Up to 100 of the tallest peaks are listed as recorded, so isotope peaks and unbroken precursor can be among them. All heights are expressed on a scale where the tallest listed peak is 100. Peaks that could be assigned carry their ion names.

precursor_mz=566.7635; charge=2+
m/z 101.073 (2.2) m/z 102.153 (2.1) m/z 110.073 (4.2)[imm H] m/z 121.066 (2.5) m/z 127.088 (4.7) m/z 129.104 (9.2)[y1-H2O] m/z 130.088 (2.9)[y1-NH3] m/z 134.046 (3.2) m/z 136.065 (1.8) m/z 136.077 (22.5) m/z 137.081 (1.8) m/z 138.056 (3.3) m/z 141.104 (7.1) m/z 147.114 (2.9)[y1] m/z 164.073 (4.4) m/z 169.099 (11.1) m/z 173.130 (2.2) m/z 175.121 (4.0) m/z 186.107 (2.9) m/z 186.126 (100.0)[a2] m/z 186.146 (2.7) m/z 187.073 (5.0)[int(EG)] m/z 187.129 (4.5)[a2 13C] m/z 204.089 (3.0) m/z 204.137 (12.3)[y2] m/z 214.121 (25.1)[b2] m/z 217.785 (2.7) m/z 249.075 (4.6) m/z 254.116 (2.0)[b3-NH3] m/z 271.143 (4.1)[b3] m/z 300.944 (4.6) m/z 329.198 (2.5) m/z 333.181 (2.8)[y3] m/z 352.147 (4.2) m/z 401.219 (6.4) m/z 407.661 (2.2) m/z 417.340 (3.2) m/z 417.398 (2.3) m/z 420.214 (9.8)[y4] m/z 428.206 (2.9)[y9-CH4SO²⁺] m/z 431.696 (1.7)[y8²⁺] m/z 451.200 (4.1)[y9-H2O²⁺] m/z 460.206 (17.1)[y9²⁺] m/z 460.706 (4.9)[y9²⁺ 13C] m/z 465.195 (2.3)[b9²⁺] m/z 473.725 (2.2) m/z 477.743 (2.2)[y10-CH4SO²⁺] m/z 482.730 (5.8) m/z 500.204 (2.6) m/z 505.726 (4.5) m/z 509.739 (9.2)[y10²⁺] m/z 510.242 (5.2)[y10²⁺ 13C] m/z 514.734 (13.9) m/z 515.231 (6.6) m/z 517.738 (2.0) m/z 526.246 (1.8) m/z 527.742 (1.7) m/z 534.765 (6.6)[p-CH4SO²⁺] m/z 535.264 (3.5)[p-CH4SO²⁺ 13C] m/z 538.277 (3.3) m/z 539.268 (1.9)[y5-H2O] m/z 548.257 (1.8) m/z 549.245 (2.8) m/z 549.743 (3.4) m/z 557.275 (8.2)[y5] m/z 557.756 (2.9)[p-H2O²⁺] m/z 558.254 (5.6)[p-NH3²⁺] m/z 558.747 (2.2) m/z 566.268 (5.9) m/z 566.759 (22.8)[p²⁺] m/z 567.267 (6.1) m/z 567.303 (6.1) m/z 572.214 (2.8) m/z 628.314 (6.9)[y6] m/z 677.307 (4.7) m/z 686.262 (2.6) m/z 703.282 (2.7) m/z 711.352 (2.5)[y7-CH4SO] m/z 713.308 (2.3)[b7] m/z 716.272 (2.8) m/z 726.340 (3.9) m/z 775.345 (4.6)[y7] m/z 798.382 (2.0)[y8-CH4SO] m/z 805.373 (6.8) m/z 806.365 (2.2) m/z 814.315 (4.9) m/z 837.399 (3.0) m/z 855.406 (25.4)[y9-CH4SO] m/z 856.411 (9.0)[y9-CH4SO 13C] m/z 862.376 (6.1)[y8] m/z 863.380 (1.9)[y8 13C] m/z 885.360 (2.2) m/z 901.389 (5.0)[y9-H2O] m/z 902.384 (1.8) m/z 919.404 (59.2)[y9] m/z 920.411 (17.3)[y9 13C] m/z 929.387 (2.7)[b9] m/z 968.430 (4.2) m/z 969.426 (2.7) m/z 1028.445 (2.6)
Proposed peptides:
1. NVGSM(ox)AHSEGK (99%)
Elemental formula: C44H73N15O18S | Precursor neutral mass: 1131.512 Da | Termini: one end was not made by the enzyme | Order not fixed by the main ion series: none

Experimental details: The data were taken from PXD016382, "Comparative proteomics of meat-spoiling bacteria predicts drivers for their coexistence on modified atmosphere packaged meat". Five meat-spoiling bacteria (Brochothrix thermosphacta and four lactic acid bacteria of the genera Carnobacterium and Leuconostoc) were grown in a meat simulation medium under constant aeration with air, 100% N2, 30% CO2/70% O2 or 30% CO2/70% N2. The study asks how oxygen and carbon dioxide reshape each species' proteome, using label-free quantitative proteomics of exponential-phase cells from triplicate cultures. Sample conditions: material: bacterial cells; medium: meat simulation medium; time: exponential growth phase. Digestion: trypsin. MS instrument: Q Exactive HF-X | fragmentation: HCD.